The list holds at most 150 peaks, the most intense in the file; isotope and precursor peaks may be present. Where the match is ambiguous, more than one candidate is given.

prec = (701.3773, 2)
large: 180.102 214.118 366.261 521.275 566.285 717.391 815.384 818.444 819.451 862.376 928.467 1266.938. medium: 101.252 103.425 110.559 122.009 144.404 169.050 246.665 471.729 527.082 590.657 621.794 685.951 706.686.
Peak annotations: b2 at 214.118; y4 at 521.275; b5-18 at 566.285; y6 at 717.391; y7 at 818.444; y7 isotope at 819.451
Interpretation: VNLQETPVTC(cam)IK (prob. 90%)
Modified residues: carbamidomethylation on C10
Elemental formula: C60H104N16O20S
Matched intensity: 32%
Protein: 3-hydroxy-3-methylglutaryl coenzyme A reductase (HMGCR, A0A671VK85)
Organism: Sparus aurata
Precursor neutral mass: 1400.740 Da
Residues whose order the peaks leave open: V1-N2, L3-E5, P7-V8, T9-K12

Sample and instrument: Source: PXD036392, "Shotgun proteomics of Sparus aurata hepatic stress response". The sample derives from Sparus aurata. Recorded for this sample: material: liver; trial: net handling; time: 45 days. Digest: trypsin. Analysis was carried out on Q Exactive.